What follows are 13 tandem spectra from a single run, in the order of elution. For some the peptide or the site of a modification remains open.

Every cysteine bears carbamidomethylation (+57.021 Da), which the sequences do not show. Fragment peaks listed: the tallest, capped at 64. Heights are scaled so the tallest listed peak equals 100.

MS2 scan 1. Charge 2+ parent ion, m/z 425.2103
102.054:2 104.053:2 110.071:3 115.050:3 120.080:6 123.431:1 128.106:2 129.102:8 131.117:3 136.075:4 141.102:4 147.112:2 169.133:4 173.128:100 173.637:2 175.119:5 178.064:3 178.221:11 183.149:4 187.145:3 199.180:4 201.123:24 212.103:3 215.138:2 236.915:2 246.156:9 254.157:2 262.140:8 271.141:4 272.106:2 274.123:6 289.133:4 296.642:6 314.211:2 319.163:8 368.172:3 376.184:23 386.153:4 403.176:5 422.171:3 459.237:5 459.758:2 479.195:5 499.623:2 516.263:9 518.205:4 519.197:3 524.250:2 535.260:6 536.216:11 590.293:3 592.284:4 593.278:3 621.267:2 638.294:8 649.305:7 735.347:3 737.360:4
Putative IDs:
* KELGCDK (prob. 90%)
Annotated peaks: 129.102 y1-18, 262.140 y2, 296.642 y5^2, 479.195 y4, 592.284 y5, 422.171 y3, 147.112 y1, 102.054 imm(E)

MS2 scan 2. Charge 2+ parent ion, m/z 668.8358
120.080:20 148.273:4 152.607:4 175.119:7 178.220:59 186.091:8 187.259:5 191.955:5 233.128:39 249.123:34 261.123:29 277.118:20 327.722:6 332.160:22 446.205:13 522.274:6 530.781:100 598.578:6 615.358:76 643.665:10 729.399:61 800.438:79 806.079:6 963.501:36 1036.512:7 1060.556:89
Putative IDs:
* FEPYANPTK[GG]R (prob. 99%)
Annotated peaks: 530.781 y8^2, 1060.556 y8, 800.438 y6, 615.358 y4, 729.399 y5, 233.128 internal PY-28, 963.501 y7, 249.123 a2, 261.123 internal PY, 332.160 internal PYA, 277.118 b2, 120.080 imm(F), 446.205 internal PYAN, 175.119 y1

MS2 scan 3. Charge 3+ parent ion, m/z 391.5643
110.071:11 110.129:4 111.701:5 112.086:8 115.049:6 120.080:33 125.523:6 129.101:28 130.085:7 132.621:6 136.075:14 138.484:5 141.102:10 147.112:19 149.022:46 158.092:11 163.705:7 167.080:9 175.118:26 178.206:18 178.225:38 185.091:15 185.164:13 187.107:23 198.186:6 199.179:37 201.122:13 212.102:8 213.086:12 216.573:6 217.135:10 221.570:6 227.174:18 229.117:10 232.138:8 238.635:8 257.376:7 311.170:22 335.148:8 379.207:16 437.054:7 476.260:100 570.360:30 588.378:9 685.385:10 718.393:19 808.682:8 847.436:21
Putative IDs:
* IIVEK[GG]PFGR (prob. 99%)
Annotated peaks: 476.260 y4, 199.179 a2, 120.080 imm(F), 175.118 y1, 847.436 y6, 718.393 y5, 227.174 b2, 379.207 y3, 158.092 y1-17, 232.138 y2, 238.635 y4^2, 112.086 imm(R-17)

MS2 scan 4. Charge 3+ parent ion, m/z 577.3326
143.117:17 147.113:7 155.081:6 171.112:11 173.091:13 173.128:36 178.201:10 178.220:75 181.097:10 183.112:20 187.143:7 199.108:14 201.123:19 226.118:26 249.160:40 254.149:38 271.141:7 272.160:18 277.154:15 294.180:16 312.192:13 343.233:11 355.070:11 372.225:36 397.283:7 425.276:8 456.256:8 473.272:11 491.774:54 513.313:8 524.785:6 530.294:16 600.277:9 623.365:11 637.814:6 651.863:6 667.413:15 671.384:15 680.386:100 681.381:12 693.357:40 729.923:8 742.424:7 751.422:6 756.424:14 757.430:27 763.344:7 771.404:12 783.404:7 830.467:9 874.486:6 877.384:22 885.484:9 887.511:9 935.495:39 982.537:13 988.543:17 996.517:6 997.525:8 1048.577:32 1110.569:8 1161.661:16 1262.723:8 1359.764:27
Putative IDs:
* VTAVPTLLK[GG]YGTPQK (prob. 99%)
Annotated peaks: 680.386 y11^2, 693.357 y6, 935.495 y7, 254.149 b3-18, 372.225 y3, 173.128 a2, 1048.577 y8, 1359.764 y11, 226.118 internal PQ, 183.112 b2-18, 201.123 b2, 272.160 b3, 143.117 internal AV-28, 294.180 internal PTL-18, 1161.661 y9, 530.294 y5, 667.413 internal PTLLK[GG], 199.108 internal PT, 173.091 internal TA, 312.192 internal PTL, 171.112 internal AV, 473.272 y4, 181.097 internal PT-18, 425.276 internal PTLL, 729.923 y12^2, 147.113 y1, 155.081 internal TA-18

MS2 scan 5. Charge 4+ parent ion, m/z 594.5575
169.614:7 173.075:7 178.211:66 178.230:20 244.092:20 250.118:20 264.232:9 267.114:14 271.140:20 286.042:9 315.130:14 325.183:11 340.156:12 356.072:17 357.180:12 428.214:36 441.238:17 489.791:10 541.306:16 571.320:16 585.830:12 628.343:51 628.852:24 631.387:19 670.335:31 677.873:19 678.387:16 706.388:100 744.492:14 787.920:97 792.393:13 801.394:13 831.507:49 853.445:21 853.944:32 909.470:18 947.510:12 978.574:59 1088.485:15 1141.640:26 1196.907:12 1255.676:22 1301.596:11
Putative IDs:
* IAQDLEMYGVNYFSIKNK[GG]K (prob. 55%)
* IAQDLEMYGVNYFSIK[GG]NKK (prob. 45%)
The site of the modification is ambiguous.
Annotated peaks for the leading candidate: 706.388 y11^2, 787.920 y12^2, 978.574 y7, 628.343 y9^2, 831.507 y6, 428.214 b4, 853.944 y13^2 13C, 670.335 b6, 1141.640 y8, 1255.676 y9, 853.445 y13^2, 244.092 internal QD, 271.140 internal GVN, 677.873 y10^2, 631.387 y4, 571.320 y8^2, 541.306 b5, 315.130 internal AQD, 801.394 b7, 357.180 internal QDL, 489.791 y7^2

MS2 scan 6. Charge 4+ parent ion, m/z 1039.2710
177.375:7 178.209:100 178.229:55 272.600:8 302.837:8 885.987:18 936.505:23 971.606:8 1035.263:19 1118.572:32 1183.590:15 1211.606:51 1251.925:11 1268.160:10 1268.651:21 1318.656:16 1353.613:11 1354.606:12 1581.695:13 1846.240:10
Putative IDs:
* LYK[GG]DDQLLDDGKTLGECGFTSQTARPQAPATVGLAFR (prob. 40%)
* LYKDDQLLDDGK[GG]TLGECGFTSQTARPQAPATVGLAFR (prob. 20%)
The site of the modification is ambiguous.
Annotated peaks for the leading candidate: 1211.606 y23^2, 1118.572 y21^2, 936.505 y18^2, 885.987 y17^2, 1318.656 y25^2, 1268.160 y24^2

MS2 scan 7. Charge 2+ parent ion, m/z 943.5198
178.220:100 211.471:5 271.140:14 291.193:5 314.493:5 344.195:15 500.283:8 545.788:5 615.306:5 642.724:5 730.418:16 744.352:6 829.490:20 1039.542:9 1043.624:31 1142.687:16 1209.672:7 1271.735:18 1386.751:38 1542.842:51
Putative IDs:
* TK[GG]GVDEVTIVNILTNR (prob. 90%)
Annotated peaks: 1542.842 y14, 1386.751 y12, 1043.624 y9, 829.490 y7, 1271.735 y11, 1142.687 y10, 730.418 y6, 344.195 b2, 1039.542 b9-18, 500.283 b4, 744.352 b6, 615.306 b5

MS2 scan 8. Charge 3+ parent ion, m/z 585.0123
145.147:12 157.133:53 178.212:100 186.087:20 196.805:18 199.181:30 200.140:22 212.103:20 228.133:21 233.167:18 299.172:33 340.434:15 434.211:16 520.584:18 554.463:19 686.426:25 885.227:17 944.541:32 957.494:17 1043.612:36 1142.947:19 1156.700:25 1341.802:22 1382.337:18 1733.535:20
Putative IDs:
* AINIGQLVDVKVLEK[GG] (prob. 55%)
* AINIGQLVDVK[GG]VLEK (prob. 30%)
The site of the modification is ambiguous.
Annotated peaks for the leading candidate: 157.133 a2, 1043.612 y8, 299.172 b3, 944.541 y7, 1156.700 y9

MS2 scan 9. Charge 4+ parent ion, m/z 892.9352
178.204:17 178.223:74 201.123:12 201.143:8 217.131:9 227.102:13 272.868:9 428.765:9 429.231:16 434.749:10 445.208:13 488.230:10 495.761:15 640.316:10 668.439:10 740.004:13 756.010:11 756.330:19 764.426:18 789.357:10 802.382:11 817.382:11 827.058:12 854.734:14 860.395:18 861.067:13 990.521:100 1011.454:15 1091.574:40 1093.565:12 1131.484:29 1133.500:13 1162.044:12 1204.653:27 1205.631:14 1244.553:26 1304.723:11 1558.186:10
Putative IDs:
* FPAEDEFPDLSAHNNHMAK[GG]VLTPELYAELR (prob. 60%)
Annotated peaks: 990.521 y8, 1091.574 y9, 1204.653 y10, 860.395 b22^3, 764.426 y6, 495.761 y8^2, 1133.500 b19^2, 445.208 b4, 756.010 b19^3, 217.131 a2

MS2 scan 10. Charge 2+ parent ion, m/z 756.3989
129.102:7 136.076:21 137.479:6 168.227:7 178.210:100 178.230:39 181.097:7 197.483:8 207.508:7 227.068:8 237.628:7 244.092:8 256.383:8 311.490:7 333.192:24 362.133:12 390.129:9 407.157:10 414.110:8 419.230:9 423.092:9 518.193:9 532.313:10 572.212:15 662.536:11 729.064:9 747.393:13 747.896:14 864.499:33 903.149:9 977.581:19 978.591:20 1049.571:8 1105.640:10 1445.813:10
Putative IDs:
* QDYQLGFTLIWK (prob. 90%)
Annotated peaks: 864.499 y7, 333.192 y2, 136.076 imm(Y), 978.591 y8 13C, 977.581 y8, 747.896 precursor-18^2 13C, 747.393 precursor-18^2, 407.157 b3, 1105.640 y9, 390.129 b3-17, 419.230 internal LGFT, 518.193 b4-17, 227.068 b2-17, 244.092 b2, 129.102 y1-18

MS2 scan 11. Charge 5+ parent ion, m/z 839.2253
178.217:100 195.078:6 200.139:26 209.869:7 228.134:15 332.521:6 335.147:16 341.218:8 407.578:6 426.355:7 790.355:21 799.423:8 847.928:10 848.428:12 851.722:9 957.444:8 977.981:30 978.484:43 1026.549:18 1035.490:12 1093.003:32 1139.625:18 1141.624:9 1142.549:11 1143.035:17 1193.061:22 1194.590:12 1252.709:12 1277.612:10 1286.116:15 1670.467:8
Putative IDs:
* NIILEEGKEILVGDVGQTVDDPYATFVK[GG]MLPDKDCR (prob. 85%)
Annotated peaks: 978.484 y15^2 13C, 1093.003 y17^2, 977.981 y15^2, 200.139 a2, 1193.061 y19^2, 790.355 y6, 1139.625 b10, 1026.549 b9, 335.147 y2, 228.134 b2, 1035.490 y16^2, 1252.709 b11, 848.428 y13^2 13C, 1142.549 y18^2, 847.928 y13^2, 341.218 b3

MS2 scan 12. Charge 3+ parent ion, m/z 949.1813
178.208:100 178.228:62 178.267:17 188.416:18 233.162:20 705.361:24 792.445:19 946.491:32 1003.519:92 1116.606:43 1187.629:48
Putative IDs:
* K[GG]LAYVAAGDLAPINAFIGGLAAQEVMK (prob. 60%)
Annotated peaks: 1003.519 b9, 1187.629 b11, 1116.606 b10, 946.491 y9, 705.361 y6

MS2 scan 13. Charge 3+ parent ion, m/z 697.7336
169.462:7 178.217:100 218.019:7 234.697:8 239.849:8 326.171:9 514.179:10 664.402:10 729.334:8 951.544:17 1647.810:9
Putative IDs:
* DPIIAK[GG]QLFSSLFSGILK (prob. 60%)
Annotated peaks: 951.544 y9, 664.402 y6, 326.171 b3

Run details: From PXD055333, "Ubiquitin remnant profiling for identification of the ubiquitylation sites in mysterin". Species sampled: Homo sapiens. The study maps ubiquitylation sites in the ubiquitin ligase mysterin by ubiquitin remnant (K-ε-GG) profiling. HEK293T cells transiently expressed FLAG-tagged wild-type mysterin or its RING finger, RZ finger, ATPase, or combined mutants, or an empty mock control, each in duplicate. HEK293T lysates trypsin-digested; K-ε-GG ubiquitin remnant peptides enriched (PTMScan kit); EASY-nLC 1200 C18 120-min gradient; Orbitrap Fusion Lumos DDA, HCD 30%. Experimental condition: strain: HEK293T; material: cells; genotype: mysterin RING finger and ATPase mutant (H4014N/K2426A/K2775A) overexpression; extract: K-ε-GG ubiquitin remnant peptide enrichment. The digestion used trypsin. Recorded with HCD fragmentation (instrument: Orbitrap Fusion Lumos).